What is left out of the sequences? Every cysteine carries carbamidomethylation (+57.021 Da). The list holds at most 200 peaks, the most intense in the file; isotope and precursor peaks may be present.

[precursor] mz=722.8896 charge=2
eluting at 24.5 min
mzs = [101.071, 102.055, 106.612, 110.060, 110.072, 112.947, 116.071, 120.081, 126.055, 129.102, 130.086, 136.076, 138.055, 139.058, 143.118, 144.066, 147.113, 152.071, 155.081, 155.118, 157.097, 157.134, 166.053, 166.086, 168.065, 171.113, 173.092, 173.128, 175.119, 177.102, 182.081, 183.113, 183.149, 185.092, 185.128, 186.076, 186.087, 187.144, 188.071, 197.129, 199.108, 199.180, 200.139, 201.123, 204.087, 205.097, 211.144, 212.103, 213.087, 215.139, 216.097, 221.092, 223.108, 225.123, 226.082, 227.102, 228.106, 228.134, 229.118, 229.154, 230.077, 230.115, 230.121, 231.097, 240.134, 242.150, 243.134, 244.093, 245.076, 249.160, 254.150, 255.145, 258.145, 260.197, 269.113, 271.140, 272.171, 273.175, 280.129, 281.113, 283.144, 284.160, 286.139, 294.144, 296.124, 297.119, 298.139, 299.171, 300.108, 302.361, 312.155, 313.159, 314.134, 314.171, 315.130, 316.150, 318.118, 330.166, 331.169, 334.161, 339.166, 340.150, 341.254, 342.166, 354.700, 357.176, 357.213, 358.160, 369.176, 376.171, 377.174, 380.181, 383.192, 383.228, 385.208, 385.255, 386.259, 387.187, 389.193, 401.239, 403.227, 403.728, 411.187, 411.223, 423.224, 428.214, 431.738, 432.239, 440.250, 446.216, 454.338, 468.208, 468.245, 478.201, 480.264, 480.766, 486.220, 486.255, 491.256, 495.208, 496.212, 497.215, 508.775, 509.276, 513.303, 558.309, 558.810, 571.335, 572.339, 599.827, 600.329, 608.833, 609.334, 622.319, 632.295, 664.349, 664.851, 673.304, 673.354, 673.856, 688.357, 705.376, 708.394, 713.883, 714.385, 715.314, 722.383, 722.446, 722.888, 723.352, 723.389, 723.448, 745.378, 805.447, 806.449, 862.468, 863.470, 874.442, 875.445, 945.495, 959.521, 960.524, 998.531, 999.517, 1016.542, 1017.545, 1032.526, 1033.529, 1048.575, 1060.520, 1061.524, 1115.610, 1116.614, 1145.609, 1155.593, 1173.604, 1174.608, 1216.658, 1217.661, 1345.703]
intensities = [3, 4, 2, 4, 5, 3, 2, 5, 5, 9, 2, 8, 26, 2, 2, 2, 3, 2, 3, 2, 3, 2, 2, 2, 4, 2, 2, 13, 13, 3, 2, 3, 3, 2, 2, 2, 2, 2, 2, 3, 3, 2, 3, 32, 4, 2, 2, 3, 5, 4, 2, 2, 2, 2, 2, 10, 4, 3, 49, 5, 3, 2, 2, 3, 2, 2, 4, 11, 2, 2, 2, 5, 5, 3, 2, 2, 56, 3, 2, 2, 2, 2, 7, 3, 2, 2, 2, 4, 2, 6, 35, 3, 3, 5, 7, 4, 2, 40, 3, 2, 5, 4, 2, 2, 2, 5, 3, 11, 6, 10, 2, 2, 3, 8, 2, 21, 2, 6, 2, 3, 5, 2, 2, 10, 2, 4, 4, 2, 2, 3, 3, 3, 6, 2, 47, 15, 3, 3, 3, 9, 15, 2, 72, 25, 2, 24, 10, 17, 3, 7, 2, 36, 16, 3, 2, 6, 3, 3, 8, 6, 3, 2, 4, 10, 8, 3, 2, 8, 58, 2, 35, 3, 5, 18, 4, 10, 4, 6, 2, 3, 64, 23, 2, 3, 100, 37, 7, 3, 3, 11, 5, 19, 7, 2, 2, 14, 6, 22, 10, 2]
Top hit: VETVGPGPHWIPR
Confidence: 0.99
Formula: C67H101N19O17 | Theoretical neutral mass: 1443.7623 Da | Precursor mass error: +1.6 ppm | Matched intensity: 73% | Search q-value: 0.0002 | Termini: one end was not made by the enzyme | Order taken from the database: none
Ions assigned: 1016.542 = y9, 508.775 = y9++, 959.521 = y8, 722.888 = p++, 272.171 = y2, 229.118 = b2, 480.264 = y8++, 330.166 = b3, 1017.545 = y9 M+1, 608.833 = y11++, 723.389 = p++ M+1, 312.155 = b3-H2O, 201.123 = a2, 509.276 = y9++ M+1, 558.309 = y10++, 960.524 = y8 M+1, 1216.658 = y11, 385.255 = y3, 1115.610 = y10, 805.447 = y6, 571.335 = y4, 609.334 = y11++ M+1, 480.766 = y8++ M+1, 1173.604 = b11, 175.119 = y1, 1060.520 = b10, 713.883 = p-H2O++, 558.810 = y10++ M+1, 411.223 = b4-H2O, 862.468 = y7, 1217.661 = y11 M+1, 129.102 = int(VG-CO), 673.354 = y12++, 714.385 = p-H2O++ M+1, 1116.614 = y10 M+1, 599.827 = y11-H2O++, 1032.526 = a10, 874.442 = b9, 664.349 = y12-H2O++, 1174.608 = b11 M+1, 468.245 = b5-H2O, 387.187 = int(ETVG), 673.856 = y12++ M+1, 403.227 = y6++, 1061.524 = b10 M+1, 213.087 = int(ET-H2O), 258.145 = int(TVG), 255.145 = y2-NH3, 110.072 = immonium H, 708.394 = y5, 431.738 = y7++, 806.449 = y6 M+1, 863.470 = y7 M+1, 102.055 = immonium E, 486.255 = b5, 155.081 = int(GP), 273.175 = y2 M+1, 664.851 = y12-H2O++ M+1, 572.339 = y4 M+1, 231.097 = int(ET), 157.097 = int(VG), 313.159 = b3-H2O M+1, 183.149 = int(IP-CO), 331.169 = b3 M+1, 688.357 = int(PGPHWI), 212.103 = int(GPG), 1033.529 = a10 M+1, 622.319 = b7-H2O, 999.517 = y9-NH3, 875.445 = b9 M+1, 386.259 = y3 M+1, 1145.609 = a11, 600.329 = y11-H2O++ M+1, 254.150 = int(VGP), 211.144 = int(IP), 240.134 = int(TVG-H2O), 1155.593 = b11-H2O, 1345.703 = y12, 389.193 = int(PGPH), 403.728 = y6++ M+1, 432.239 = y7++ M+1, 423.224 = y7-NH3++

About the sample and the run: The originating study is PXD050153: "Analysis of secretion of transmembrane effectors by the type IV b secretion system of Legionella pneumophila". The sample was sourced from Legionella pneumophila. Peptides were produced with trypsin as the protease. Which instrument and fragmentation? Q Exactive and HCD.